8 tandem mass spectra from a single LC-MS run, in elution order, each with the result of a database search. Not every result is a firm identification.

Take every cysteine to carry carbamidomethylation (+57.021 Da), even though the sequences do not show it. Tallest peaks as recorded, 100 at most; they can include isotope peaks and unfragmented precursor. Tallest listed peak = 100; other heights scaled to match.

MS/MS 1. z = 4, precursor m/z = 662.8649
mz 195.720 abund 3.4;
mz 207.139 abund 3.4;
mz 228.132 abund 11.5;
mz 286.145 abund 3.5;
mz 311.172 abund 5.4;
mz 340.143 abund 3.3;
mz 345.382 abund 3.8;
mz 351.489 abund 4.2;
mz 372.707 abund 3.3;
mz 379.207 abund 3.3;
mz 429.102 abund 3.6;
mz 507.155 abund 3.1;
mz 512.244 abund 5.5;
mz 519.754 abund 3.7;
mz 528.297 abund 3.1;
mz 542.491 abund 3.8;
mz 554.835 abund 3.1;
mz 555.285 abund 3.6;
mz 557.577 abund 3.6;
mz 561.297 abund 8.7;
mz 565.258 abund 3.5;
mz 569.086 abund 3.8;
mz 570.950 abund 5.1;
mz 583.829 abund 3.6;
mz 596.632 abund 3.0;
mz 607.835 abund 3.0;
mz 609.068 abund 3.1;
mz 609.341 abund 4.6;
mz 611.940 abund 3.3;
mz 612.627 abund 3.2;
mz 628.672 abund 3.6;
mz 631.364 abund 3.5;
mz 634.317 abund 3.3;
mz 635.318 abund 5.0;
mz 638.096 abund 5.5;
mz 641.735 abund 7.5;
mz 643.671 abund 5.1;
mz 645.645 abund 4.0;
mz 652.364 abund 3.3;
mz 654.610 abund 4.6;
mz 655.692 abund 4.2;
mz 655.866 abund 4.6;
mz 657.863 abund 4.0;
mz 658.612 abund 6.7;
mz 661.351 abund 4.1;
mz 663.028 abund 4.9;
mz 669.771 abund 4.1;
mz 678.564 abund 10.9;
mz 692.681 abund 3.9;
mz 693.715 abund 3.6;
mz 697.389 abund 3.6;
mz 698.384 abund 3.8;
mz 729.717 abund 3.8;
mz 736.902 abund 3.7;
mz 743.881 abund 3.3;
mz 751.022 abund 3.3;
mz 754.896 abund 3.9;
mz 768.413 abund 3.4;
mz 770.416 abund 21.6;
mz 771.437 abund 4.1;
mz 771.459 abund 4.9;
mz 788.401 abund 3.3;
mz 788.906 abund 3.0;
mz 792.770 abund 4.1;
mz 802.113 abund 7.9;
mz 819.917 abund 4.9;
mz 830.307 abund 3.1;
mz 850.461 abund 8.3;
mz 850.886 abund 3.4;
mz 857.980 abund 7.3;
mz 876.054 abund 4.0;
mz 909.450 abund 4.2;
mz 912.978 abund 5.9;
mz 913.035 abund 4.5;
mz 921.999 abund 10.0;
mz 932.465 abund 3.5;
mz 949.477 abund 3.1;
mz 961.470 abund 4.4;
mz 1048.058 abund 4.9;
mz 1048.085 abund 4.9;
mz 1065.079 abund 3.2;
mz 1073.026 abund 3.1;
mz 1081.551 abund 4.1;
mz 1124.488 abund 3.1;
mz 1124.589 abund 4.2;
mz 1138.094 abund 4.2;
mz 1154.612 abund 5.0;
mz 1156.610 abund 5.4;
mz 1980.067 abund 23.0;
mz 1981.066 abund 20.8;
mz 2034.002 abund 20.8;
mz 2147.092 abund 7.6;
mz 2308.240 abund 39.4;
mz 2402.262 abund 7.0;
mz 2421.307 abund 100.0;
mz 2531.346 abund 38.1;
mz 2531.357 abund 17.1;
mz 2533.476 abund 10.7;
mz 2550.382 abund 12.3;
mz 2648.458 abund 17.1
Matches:
1) VQISQLHQEIQRLQSQTENLKK, probability 0.90
Chemical formula: C113H194N36O37; Explained intensity: 40%; Stretches of unproven order: S4-Q5, E9-I10, Q11-T17, N19-K22
Assigned peaks:
228.132: b2
379.207: internal QLH
631.364: y5
638.096: y21⁴⁺
652.364: b6-NH3
658.612: precursor-NH3⁴⁺
698.384: y17³⁺
736.902: y12²⁺
850.461: y21³⁺
857.980: y14²⁺
912.978: y15-H2O²⁺
921.999: y15²⁺
1065.079: b18-H2O²⁺
1154.612: y19²⁺
1980.067: y16
1981.066: y16 M+1
2147.092: b18
2308.240: y19
2421.307: y20
2531.357: y21-H2O

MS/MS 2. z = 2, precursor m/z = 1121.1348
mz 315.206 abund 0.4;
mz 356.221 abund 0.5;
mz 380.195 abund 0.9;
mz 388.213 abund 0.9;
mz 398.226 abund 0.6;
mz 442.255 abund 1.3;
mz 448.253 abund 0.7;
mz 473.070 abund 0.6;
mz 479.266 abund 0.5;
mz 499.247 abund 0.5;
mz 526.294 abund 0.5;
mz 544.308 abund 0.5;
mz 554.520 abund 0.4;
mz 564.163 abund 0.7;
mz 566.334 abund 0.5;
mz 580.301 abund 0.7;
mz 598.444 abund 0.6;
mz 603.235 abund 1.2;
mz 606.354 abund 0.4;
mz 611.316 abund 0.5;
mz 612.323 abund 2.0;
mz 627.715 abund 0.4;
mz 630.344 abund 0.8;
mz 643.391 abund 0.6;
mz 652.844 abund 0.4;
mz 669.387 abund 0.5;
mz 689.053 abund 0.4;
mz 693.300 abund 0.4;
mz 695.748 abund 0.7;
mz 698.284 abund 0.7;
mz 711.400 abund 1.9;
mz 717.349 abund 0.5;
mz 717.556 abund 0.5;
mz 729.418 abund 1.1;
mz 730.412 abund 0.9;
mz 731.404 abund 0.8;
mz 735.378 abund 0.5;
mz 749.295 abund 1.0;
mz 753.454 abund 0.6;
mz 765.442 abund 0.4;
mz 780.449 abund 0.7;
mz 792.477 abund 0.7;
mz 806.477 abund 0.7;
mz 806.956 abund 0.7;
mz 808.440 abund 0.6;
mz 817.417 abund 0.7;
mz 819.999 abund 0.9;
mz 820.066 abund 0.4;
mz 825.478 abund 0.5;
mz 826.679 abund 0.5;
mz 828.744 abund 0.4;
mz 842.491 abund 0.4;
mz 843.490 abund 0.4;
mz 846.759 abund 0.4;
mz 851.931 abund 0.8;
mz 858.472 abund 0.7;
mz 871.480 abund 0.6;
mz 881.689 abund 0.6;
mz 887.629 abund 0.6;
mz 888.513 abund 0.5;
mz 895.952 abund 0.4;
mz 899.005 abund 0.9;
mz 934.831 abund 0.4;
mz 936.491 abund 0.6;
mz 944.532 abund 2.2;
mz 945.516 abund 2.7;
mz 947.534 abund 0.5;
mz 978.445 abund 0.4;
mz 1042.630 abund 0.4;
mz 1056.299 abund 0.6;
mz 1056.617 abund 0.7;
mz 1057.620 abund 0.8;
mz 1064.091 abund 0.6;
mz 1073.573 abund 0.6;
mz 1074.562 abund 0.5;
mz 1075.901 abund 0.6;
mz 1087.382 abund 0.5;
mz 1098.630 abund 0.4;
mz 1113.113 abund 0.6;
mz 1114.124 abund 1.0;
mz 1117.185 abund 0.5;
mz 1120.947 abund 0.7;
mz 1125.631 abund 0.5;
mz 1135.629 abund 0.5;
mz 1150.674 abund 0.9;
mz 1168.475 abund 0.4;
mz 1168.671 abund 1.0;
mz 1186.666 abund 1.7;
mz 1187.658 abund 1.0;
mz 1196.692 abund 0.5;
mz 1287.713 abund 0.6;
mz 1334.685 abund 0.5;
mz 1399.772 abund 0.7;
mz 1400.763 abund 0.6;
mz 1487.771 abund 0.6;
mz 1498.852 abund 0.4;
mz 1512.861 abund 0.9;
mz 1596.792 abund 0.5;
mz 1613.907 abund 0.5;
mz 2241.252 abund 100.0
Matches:
1) ASAISVTVLNVIEGPVFRPGSK, probability 0.60
Assigned peaks:
388.213: y4
612.323: b7-H2O
630.344: b7
711.400: b8-H2O
729.418: b8
806.477: y15²⁺
842.491: b9
944.532: y9
1073.573: y10
1150.674: b12-H2O
1168.671: b12
1186.666: y11
1399.772: y13
1400.763: y13 M+1
1512.861: y14
2241.252: precursor

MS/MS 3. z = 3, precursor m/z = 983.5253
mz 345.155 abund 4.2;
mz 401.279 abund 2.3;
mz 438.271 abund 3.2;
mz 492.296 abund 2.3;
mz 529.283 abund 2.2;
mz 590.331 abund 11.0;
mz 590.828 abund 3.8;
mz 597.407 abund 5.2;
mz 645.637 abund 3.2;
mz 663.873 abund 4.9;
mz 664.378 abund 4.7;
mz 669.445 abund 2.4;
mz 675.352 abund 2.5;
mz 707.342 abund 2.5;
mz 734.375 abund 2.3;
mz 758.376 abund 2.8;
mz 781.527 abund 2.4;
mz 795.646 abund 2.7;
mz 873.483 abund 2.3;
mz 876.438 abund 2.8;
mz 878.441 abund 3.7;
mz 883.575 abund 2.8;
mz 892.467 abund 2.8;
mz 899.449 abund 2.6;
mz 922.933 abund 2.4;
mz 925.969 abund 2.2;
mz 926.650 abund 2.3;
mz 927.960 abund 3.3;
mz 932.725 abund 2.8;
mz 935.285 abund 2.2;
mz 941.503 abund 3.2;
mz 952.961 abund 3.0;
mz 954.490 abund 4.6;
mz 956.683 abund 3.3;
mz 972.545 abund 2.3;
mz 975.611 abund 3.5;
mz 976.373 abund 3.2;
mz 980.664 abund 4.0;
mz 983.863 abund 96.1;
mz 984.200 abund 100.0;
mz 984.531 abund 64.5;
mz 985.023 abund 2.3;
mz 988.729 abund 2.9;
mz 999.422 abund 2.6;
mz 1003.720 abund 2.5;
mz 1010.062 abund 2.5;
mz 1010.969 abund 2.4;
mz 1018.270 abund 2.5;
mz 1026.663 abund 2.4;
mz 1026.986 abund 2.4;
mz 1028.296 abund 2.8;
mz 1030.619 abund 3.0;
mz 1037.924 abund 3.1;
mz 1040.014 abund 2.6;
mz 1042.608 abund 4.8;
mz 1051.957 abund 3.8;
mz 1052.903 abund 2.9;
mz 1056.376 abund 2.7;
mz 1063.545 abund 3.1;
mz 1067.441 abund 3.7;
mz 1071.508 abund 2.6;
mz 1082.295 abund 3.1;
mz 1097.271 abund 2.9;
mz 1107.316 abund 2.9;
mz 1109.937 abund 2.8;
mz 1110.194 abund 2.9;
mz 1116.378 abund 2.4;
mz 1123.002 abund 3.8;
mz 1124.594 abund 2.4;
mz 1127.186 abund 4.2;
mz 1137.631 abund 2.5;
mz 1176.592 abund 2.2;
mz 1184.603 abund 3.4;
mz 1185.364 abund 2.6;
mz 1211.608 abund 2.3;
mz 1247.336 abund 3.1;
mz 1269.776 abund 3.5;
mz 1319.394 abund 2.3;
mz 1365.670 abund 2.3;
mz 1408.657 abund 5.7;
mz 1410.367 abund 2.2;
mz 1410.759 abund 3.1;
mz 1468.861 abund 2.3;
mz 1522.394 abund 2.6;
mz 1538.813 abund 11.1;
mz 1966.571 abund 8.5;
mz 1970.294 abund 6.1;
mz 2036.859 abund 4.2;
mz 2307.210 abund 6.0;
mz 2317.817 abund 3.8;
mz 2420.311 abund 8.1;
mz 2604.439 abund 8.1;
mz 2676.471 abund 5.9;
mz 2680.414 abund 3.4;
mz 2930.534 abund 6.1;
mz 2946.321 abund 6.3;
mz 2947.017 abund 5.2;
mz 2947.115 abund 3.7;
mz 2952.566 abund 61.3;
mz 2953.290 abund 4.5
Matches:
1) CIAALISSRPDLLPDFHCTLAPVLIR, probability 0.90
Chemical formula: C132H218N36O36S2; Explained intensity: 14%; Stretches of unproven order: C1-A3, A4-L5, S7-R9, P10-D11, P14-D15, C18-T19, L20-A21, P22-V23, L24-R26
Assigned peaks:
345.155: b3
401.279: y3
529.283: b5
590.331: y10²⁺
590.828: y10²⁺ M+1
597.407: y5
663.873: y11²⁺
664.378: y11²⁺ M+1
781.527: y7
972.545: b9
1042.608: y9
1176.592: b21²⁺
1184.603: b11
1410.759: b13
1538.813: y13
2307.210: y20
2420.311: y21
2604.439: y23

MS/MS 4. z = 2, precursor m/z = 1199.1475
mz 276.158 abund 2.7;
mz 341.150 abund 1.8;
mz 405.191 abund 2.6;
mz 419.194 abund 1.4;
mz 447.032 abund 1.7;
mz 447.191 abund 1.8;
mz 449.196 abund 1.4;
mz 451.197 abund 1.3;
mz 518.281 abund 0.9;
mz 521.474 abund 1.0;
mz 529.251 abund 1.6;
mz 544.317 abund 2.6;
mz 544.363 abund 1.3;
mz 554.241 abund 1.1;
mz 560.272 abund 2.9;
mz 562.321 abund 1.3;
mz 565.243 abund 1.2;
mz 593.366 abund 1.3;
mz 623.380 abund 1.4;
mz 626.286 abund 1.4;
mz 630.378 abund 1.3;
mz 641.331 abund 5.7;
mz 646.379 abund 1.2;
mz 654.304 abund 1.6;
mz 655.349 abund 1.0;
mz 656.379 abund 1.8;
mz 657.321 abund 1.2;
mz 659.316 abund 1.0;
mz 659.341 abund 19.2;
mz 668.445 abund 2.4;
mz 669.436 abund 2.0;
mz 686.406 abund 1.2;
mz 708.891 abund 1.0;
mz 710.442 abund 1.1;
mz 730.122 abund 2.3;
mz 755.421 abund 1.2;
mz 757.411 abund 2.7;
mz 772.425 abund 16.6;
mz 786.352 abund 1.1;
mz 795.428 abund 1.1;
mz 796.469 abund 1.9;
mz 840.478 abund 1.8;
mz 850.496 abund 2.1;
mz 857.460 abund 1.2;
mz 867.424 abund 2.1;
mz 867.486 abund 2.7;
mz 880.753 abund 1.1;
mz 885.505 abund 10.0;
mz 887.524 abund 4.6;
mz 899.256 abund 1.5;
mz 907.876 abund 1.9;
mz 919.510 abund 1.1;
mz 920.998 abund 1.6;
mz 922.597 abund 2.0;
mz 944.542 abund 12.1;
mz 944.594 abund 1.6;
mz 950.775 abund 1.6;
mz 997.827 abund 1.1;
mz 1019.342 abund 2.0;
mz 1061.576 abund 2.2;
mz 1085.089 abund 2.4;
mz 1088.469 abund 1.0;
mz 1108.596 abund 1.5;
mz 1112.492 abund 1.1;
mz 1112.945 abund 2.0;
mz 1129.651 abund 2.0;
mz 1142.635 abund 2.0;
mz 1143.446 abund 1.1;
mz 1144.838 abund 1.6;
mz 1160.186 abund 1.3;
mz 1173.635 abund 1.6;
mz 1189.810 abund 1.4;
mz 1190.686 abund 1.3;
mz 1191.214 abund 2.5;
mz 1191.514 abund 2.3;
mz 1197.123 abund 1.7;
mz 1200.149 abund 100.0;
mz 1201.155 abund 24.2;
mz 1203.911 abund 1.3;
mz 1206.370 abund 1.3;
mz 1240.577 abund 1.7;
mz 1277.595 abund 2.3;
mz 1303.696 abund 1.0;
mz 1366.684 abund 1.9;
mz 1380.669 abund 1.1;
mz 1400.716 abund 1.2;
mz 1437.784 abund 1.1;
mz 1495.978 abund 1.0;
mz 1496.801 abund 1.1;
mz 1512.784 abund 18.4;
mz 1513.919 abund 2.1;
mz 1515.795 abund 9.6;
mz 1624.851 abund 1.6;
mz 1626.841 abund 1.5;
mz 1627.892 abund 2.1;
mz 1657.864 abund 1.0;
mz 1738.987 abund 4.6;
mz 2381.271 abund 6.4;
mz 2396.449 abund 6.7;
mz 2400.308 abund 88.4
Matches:
1) DLSMIVLLPNEIDGLQKLEEK, probability 0.99
Chemical formula: C106H181N25O35S; Explained intensity: 25%; Stretches of unproven order: D1-L2, S3-M4, P9-D13, L15-Q16, E20-K21
Assigned peaks:
276.158: y2
405.191: y3
419.194: a4
447.191: b4
518.281: y4
560.272: b5
641.331: b6-H2O
646.379: y5
659.341: b6
757.411: y6-NH3
772.425: b7
867.486: b8-H2O
885.505: b8
887.524: y7
919.510: y16²⁺
944.542: y8
1061.576: b19²⁺
1085.089: y19²⁺
1512.784: y13
1738.987: y15

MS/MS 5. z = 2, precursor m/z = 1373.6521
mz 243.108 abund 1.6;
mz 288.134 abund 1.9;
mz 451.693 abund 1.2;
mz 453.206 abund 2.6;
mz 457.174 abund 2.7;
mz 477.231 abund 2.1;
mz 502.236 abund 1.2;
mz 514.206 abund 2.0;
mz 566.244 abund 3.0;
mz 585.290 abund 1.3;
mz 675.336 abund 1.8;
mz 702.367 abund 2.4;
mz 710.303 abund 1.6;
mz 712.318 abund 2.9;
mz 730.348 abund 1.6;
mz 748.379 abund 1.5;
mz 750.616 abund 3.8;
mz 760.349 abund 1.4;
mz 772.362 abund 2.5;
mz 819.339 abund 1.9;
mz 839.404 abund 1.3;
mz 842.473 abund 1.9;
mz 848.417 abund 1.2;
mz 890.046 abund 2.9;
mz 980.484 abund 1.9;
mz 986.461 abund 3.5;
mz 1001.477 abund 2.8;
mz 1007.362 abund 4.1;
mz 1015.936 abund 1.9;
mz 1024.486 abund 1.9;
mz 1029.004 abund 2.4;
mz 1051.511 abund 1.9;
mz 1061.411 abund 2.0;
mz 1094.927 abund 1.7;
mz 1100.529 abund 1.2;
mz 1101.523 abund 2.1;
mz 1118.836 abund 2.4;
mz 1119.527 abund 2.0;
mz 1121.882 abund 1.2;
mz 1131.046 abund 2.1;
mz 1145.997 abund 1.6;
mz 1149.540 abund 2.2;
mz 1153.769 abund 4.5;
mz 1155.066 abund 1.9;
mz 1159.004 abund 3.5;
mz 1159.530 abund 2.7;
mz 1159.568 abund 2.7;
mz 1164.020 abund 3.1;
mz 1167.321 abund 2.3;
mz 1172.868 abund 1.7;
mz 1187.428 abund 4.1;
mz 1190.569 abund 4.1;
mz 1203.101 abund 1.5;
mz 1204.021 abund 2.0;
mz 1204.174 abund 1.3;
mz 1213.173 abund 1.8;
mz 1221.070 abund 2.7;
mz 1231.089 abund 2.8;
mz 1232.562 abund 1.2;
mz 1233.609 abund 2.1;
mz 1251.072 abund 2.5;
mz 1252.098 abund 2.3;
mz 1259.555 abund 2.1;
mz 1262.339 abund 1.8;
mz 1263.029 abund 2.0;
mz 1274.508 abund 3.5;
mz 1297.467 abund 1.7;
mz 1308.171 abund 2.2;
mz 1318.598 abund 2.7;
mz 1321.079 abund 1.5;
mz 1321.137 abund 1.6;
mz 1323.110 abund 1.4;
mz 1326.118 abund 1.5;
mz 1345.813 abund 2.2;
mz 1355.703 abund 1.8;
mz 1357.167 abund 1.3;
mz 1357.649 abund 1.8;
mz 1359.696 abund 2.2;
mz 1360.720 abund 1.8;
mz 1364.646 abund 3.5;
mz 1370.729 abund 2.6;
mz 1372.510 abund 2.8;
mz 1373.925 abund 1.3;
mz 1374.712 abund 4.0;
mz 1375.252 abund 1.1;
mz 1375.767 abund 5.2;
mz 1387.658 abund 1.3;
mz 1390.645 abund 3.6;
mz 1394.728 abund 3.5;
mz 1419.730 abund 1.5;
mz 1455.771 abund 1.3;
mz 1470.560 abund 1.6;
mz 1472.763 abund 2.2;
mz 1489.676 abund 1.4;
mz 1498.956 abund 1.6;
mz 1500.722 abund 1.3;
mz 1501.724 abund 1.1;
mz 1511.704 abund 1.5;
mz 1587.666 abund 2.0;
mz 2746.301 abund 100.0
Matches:
1) FLGLDEEQSVQLLQCYLQEDYR, probability 0.90
Chemical formula: C121H184N30O41S; Explained intensity: 41%; Stretches of unproven order: F1-E6, E7-Q11, Q14-C15, Y16-L17, Q18-E19, D20-R22
Assigned peaks:
453.206: y3
675.336: b6
710.303: y5
986.461: y7
1001.477: b9-H2O
1100.529: b10-H2O
1101.523: b10-NH3
1149.540: y18-H2O²⁺
1359.696: b12
1364.646: precursor-H2O²⁺
1387.658: y10
1472.763: b13
1500.722: y11
1501.724: y11 M+1
2746.301: precursor

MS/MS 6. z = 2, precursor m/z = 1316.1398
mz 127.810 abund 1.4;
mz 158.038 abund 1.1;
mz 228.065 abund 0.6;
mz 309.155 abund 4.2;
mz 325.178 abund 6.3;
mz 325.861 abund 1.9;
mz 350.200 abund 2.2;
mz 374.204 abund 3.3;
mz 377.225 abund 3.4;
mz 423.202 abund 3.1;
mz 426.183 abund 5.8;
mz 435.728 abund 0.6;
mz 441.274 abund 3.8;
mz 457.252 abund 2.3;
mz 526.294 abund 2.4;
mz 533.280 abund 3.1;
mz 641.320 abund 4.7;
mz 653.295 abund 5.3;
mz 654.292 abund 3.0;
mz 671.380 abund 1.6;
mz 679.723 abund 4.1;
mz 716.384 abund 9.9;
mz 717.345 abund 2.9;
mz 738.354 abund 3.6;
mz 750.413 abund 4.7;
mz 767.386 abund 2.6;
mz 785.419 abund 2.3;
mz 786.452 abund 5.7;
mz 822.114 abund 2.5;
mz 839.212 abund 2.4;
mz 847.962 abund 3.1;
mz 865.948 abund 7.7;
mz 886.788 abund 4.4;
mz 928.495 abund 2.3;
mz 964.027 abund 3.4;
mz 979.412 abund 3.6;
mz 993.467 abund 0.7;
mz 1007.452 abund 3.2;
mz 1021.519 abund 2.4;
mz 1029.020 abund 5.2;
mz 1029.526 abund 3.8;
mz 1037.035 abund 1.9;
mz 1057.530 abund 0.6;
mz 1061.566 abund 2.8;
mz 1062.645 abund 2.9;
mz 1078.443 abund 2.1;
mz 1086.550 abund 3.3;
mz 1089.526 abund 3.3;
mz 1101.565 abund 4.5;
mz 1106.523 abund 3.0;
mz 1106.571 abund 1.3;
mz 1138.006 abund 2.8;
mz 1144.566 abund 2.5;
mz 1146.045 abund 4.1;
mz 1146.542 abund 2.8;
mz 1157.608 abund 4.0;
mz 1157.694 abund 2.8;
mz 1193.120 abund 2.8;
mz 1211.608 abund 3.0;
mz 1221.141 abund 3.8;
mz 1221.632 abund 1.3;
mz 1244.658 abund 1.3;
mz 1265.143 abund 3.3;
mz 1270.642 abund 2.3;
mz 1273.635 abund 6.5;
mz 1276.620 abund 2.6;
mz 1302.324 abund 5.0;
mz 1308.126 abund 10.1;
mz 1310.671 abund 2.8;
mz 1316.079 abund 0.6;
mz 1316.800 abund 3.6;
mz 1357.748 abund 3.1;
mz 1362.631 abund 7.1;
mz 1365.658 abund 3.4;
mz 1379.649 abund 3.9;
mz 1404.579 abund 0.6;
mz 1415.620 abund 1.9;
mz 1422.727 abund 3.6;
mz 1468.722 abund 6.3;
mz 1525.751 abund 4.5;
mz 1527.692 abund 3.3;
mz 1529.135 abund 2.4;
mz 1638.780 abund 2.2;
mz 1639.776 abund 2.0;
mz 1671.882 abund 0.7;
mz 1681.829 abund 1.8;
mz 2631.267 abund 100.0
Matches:
1) IVQDIFNYIYSMDENLEFHIK, probability 0.90
Chemical formula: C122H179N27O36S; Explained intensity: 36%; Stretches of unproven order: I1-Q3, D4-F6, N7-Y8, S11-M12, D13-N15, L16-K21
Assigned peaks:
716.384: b6
786.452: y6
1106.571: b9
1144.566: y9
1146.045: y18²⁺
1146.542: y18²⁺ M+1
1362.631: y11
1638.780: y13
1639.776: y13 M+1
2631.267: precursor

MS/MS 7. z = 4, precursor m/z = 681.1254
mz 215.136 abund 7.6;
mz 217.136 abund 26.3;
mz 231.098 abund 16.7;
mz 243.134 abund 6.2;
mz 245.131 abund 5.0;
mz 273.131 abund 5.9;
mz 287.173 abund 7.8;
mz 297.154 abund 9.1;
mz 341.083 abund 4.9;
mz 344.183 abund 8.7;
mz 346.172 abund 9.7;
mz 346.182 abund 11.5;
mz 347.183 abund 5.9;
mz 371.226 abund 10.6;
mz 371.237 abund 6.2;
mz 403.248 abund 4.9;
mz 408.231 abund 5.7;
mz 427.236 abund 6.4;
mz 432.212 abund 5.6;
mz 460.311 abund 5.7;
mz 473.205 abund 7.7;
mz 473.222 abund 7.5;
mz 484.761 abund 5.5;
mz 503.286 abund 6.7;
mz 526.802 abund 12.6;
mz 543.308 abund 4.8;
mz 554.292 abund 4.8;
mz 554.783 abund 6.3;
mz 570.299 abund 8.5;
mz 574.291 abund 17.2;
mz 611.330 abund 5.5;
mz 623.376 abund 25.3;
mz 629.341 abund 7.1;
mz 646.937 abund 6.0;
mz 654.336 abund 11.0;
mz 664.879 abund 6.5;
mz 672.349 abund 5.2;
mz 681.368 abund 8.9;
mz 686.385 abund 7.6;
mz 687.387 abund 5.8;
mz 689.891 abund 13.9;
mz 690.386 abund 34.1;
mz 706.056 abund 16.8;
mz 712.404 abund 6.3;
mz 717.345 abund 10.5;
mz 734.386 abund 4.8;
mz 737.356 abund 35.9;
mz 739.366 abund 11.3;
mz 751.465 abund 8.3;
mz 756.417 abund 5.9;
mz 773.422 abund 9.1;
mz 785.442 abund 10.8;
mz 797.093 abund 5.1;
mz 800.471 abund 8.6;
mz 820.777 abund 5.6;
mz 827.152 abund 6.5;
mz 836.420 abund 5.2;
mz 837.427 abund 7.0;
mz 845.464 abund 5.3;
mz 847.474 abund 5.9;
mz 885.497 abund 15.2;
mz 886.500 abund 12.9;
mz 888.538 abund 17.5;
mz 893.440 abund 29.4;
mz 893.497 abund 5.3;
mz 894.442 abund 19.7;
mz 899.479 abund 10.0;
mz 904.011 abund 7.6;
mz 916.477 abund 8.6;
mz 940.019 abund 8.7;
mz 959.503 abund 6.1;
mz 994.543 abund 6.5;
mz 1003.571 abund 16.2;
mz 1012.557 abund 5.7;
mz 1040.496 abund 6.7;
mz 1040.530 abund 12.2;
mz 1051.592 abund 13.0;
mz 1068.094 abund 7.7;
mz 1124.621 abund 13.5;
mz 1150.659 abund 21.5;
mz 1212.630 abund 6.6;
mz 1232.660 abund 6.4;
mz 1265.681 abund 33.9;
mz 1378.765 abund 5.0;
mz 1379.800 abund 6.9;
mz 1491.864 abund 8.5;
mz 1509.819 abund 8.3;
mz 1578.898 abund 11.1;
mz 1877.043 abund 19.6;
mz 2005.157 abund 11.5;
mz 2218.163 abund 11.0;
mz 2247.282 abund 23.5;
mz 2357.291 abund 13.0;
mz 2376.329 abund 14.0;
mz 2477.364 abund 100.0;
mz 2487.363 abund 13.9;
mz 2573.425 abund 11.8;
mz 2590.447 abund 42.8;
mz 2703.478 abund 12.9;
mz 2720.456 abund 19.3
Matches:
1) MLTELEKALNSIIDVYHKYSLIK, probability 0.99
Chemical formula: C125H205N29O36S; Explained intensity: 44%; Stretches of unproven order: L5-E6, L9-N10, S20-K23
Assigned peaks:
217.136: a2
231.098: internal TE
243.134: internal EL
245.131: b2
344.183: internal LTE
346.182: b3
347.183: b3 M+1
371.226: internal LEK
460.311: y4
473.222: internal TELE
570.299: b5-H2O
623.376: y5
689.891: y11²⁺
717.345: b6
751.465: y6
888.538: y7
916.477: b8
1012.557: b9-NH3
1051.592: y8
1150.659: y9
1212.630: b11-H2O
1265.681: y10
1378.765: y11
1491.864: y12
1578.898: y13
1877.043: y16
2005.157: y17
2247.282: y19
2376.329: y20
2477.364: y21
2573.425: y22-NH3
2590.447: y22

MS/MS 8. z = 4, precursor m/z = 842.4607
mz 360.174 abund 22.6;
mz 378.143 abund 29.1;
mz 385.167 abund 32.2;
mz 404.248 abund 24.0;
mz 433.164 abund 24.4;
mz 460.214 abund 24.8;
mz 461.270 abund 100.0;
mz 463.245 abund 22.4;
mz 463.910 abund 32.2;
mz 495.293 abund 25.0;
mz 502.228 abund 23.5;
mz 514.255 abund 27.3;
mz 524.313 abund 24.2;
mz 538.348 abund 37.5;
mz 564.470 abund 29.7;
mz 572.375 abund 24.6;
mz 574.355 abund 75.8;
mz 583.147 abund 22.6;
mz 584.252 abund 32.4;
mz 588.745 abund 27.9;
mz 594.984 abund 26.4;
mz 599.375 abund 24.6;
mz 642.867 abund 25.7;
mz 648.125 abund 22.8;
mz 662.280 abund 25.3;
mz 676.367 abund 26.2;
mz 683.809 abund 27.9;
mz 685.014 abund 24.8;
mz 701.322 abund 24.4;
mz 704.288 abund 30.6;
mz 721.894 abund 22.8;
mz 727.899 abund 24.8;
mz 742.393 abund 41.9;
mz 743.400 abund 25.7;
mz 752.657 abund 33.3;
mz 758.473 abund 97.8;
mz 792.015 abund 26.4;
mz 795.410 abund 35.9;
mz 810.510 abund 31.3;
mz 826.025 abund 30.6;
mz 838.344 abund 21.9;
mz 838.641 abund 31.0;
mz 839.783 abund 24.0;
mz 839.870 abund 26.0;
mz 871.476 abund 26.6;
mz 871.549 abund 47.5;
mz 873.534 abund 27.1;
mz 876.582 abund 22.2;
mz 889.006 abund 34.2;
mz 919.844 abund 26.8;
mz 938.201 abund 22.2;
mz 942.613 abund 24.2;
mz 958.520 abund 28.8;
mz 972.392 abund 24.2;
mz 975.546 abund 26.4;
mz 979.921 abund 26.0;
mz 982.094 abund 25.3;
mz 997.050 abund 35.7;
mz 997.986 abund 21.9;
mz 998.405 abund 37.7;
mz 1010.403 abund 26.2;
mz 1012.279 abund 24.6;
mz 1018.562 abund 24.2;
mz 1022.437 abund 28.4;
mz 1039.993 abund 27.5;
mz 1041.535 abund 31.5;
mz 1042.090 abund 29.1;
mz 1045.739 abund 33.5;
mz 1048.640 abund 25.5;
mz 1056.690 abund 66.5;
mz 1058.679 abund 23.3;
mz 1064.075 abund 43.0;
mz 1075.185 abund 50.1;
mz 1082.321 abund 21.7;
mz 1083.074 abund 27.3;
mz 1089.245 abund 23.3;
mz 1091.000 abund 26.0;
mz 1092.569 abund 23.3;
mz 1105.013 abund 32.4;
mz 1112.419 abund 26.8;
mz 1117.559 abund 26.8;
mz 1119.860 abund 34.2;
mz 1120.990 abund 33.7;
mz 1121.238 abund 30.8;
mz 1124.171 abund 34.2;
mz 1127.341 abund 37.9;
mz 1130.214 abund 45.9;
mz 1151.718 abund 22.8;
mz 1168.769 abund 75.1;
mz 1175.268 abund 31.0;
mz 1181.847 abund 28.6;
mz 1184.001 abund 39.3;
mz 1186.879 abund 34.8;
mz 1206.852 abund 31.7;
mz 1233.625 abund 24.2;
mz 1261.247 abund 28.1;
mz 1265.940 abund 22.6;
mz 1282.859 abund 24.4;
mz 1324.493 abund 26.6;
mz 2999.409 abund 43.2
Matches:
1) MYSSFQVMYTVGYSLSLGALLLALAILGGLSK, probability 0.60
Assigned peaks:
404.248: y4
461.270: y5
574.355: y6
758.473: y8
871.549: y9
1151.718: y12-NH3
1168.769: y12

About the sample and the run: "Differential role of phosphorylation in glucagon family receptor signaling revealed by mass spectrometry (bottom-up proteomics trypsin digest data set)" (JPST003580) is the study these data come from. Species: Homo sapiens. FreeStyle 293-F lysates; anti-FLAG (or streptavidin) enrichment on AssayMap Bravo; reduction, alkylation, trypsin/Lys-C digest; nanoElute C18 80 min gradient on timsTOF Pro, DDA-PASEF and DIA-PASEF; Mascot search and Skyline quantification. Sample details: strain: FreeStyle 293-F; material: cells; treatment: vehicle (DMSO); time: 10 min. Proteins were proteolysed with trypsin.